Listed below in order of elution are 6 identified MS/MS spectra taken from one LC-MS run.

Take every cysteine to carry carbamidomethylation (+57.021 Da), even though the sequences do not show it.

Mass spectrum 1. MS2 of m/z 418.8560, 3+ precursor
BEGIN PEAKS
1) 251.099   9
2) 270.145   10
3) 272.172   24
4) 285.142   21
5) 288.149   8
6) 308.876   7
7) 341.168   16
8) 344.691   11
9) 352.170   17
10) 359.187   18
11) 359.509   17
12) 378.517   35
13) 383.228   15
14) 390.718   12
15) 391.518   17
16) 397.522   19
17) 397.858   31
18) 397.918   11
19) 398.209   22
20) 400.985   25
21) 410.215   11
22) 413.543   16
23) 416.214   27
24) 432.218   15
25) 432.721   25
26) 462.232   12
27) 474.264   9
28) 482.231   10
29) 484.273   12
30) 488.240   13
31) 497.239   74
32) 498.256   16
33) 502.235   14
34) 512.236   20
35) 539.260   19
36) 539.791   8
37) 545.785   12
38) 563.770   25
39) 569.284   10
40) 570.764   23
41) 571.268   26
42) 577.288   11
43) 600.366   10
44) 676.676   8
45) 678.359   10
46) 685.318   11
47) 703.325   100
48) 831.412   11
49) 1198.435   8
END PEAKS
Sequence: GGM(ox)EFARDEAR
Probability correct: 90%
Chemical formula: C50H79N17O19S
Taxon: Myxococcus xanthus
Marked peaks:
y6 2+ 359.19
y7 2+ 432.72
y8 2+ 497.24
y9 2+ 570.76
y8-H2O 2+ 488.24
p-CH4SO 3+ 397.52
y9 2+ isotope 571.27

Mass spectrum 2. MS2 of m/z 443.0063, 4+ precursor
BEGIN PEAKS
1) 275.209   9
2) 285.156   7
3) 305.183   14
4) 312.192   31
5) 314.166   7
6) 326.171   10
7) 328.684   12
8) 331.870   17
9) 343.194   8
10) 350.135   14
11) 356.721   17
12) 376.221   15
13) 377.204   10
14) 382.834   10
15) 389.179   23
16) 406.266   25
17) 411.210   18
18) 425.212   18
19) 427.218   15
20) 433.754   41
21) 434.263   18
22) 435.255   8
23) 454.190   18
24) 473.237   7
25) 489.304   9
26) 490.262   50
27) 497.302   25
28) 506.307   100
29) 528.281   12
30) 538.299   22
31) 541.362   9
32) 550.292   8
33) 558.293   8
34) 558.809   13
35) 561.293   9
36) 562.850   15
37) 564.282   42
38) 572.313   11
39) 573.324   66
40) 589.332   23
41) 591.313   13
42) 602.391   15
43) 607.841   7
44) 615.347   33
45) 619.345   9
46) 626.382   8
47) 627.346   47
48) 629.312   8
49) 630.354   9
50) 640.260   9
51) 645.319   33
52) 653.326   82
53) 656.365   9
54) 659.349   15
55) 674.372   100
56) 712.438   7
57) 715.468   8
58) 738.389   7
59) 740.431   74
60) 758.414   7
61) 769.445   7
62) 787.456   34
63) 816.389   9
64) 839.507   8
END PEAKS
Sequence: KLDSNSLEAAAKPLRR
Probability correct: 90%
Chemical formula: C75H133N25O24
Taxon: Myxococcus xanthus
Marked peaks:
y4 541.36
y7 2+ 406.27
y9 2+ 506.31
y10 2+ 562.85
b5 558.29
b6 645.32
b7 758.41
y9-H2O 2+ 497.30
b4-NH3 427.22
Probably mixed in: VLREELVNAASK (3+), giving y3 305.18, y4 376.22, y5 490.26, y6 589.33, b5 627.35, b6 740.43, b7 839.51

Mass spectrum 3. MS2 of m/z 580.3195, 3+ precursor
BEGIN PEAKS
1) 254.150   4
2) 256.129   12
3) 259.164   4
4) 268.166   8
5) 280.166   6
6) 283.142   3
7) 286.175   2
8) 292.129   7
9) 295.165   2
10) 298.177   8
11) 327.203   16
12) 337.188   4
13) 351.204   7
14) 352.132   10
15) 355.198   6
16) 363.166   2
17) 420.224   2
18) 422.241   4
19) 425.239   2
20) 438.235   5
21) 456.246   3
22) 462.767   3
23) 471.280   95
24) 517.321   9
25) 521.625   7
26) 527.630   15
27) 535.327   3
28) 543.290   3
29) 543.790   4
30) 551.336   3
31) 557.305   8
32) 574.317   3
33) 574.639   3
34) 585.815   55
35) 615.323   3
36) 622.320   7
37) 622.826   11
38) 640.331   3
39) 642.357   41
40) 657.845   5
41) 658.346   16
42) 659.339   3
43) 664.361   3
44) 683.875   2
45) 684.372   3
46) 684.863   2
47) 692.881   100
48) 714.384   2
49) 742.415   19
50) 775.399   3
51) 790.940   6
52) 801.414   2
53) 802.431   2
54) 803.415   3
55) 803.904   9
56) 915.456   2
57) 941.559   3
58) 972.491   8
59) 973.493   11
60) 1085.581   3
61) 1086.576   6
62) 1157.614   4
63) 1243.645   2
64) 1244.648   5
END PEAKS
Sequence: TGPVTIGGDPLVDSVRR
Probability correct: 99%
Chemical formula: C74H127N23O25
Taxon: Myxococcus xanthus
Marked peaks:
y4 517.32
y4 2+ 259.16
y8 941.56
y8 2+ 471.28
y10 2+ 557.31
y11 2+ 585.82
y12 2+ 642.36
y13 2+ 692.88
y14 2+ 742.42
y15 2+ 790.94
y15 3+ 527.63
b3 256.13
b4 355.20
b5 456.25
y5-NH3 615.32
y6-NH3 714.38
y8-NH3 2+ 462.77
y13-H2O 2+ 683.88
y13-NH3 2+ 684.37
b4-H2O 337.19
b5-H2O 438.24
a4 327.20
p-H2O 3+ 574.32
p-NH3 3+ 574.64
int(GPV) 254.15
int(PVT-H2O) 280.17
int(PVT) 298.18
int(DPLV) 425.24
Probably mixed in: MGYAASALGNHELAFGK (3+), giving y3 351.20, b3 352.13, y4 422.24, y5 535.33, y9 972.49, y10 1085.58, y12 1243.65

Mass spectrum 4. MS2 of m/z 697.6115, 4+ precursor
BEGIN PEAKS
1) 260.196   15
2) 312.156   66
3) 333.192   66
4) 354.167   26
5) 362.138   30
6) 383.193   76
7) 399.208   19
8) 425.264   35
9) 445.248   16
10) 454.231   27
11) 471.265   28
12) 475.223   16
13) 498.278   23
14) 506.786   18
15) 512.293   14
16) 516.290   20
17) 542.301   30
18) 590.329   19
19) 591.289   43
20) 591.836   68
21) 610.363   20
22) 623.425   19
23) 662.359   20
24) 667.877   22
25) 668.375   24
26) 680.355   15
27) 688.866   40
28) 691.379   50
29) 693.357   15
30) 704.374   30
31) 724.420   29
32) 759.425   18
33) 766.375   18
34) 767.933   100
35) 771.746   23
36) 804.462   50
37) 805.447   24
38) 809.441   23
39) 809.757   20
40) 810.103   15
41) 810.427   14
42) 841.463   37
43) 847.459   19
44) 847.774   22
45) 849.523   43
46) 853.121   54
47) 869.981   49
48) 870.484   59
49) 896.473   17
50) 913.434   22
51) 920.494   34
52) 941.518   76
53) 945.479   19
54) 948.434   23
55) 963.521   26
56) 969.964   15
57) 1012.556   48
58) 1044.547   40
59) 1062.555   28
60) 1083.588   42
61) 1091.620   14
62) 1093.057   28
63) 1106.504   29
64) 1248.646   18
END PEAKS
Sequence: TEMLKSEETGFSLDKQNPELHLIK
Probability correct: 99%
Chemical formula: C122H199N31O41S
Taxon: Myxococcus xanthus
Marked peaks:
y2 260.20
y5 623.43
y7 849.52
y7 2+ 425.26
y9 1091.62
y10 2+ 610.36
y11 2+ 667.88
y12 2+ 724.42
y13 2+ 767.93
y13 3+ 512.29
y14 2+ 841.46
y15 2+ 869.98
y16 2+ 920.49
y19 2+ 1093.06
y20 3+ 771.75
y21 3+ 809.44
y22 3+ 853.12
b3 362.14
b4 475.22
b8 948.43
b10 1106.50
b17 2+ 969.96
y13-NH3 2+ 759.43
p-NH3 4+ 693.36
int(NPEL) 454.23
int(PELHL) 590.33
y11 2+ isotope 668.38
y15 2+ isotope 870.48

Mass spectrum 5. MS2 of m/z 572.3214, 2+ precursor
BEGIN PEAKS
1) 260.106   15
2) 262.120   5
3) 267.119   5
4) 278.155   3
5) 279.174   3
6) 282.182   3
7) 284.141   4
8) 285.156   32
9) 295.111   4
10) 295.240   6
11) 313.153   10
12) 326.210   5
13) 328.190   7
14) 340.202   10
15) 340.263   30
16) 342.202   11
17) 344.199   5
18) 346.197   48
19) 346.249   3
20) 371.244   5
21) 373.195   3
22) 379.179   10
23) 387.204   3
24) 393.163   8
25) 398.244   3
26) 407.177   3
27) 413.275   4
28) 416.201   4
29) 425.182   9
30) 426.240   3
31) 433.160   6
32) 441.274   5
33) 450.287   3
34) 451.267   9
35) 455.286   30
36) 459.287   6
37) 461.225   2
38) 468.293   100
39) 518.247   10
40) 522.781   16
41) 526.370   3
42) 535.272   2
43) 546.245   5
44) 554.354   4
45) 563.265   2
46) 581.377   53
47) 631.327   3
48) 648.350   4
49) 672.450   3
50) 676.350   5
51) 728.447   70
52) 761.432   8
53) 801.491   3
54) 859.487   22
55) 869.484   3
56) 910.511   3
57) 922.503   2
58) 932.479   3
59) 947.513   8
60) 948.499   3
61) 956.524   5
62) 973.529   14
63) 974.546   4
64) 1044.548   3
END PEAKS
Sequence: GLNMFLPPVR
Probability correct: 99%
Chemical formula: C53H86N14O12S
Taxon: Myxococcus xanthus
Marked peaks:
y3 371.24
y4 468.29
y5 581.38
y6 728.45
y7 859.49
y8 973.53
b3 285.16
b4 416.20
b5 563.27
b6 676.35
y4-NH3 451.27
a5 535.27
a6 648.35

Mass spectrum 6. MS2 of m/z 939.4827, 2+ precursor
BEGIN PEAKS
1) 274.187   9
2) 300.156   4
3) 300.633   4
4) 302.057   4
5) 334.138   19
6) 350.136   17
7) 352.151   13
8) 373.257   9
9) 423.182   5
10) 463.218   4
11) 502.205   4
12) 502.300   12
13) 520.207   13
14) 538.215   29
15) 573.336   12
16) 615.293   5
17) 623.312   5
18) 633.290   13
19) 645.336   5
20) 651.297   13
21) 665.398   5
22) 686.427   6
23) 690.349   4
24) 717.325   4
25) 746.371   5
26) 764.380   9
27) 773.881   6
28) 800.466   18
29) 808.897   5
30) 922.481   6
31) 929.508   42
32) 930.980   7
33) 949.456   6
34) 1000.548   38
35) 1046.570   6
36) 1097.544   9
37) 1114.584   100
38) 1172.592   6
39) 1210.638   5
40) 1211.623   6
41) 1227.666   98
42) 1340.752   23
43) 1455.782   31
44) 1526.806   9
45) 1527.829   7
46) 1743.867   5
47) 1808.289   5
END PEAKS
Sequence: TSYADILNAENLAEVVR
Probability correct: 99%
Chemical formula: C81H132N22O29
Taxon: Myxococcus xanthus
Marked peaks:
y2 274.19
y3 373.26
y4 502.30
y5 573.34
y6 686.43
y7 800.47
y8 929.51
y9 1000.55
y10 1114.58
y11 1227.67
y12 1340.75
y13 1455.78
y14 1526.81
b3 352.15
b4 423.18
b5 538.22
b6 651.30
b7 764.38
b9 949.46
y10-NH3 1097.54
y11-NH3 1210.64
b3-H2O 334.14
b5-H2O 520.21
b6-H2O 633.29
b7-H2O 746.37
p-NH3 2+ 930.98
int(ADI) 300.16
int(YAD) 350.14
int(YADI) 463.22

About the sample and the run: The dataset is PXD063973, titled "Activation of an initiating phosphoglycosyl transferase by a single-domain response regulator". Sampled organism(s): Myxococcus xanthus DK 1622. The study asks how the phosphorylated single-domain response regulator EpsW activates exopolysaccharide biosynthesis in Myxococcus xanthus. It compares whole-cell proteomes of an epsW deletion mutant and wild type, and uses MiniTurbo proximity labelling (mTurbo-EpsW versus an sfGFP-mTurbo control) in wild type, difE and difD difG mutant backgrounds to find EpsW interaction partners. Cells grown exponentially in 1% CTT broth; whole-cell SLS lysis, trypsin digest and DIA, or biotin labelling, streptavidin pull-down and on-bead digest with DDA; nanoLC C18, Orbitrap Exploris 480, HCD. Recorded for this sample: strain: DK1622 background; material: cells. Proteins were proteolysed with trypsin. Fragmentation by HCD; spectra measured on Orbitrap Exploris 480.